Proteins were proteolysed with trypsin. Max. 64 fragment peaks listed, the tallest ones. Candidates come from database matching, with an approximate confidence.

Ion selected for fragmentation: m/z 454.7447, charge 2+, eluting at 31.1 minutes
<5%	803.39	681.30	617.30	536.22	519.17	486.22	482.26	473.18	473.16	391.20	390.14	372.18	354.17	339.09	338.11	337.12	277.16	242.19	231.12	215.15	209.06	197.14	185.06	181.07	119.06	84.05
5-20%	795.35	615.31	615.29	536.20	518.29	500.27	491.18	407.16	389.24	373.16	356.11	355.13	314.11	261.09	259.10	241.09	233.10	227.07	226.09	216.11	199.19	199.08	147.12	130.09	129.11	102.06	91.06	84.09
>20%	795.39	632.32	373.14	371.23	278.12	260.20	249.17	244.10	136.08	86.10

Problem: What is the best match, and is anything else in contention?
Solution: LYNEELK
Confidence in the match: fairly confident, 90%
Other possibilities: QDYEIIK - doubtful, 5%
The evidence is split between these peptides.

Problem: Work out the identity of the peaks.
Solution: 632.32 [y5]; 795.39 [y6]; 249.17 [a2]; 373.14 [NEE internal]; 260.20 [y2]; 371.23 [y3-H2O]; 147.12 [y1]; 407.16 [YNE internal]; 518.29 [y4]; 615.29 [y5-NH3]; 536.20 [YNEE internal]; 389.24 [y3]; 500.27 [y4-H2O]; 355.13 [NEE-H2O internal]; 486.22 [NEEL internal]; 277.16 [b2]; 242.19 [y2-H2O]; 372.18 [EEL internal]; 354.17 [EEL-H2O internal]; 391.20 [b3]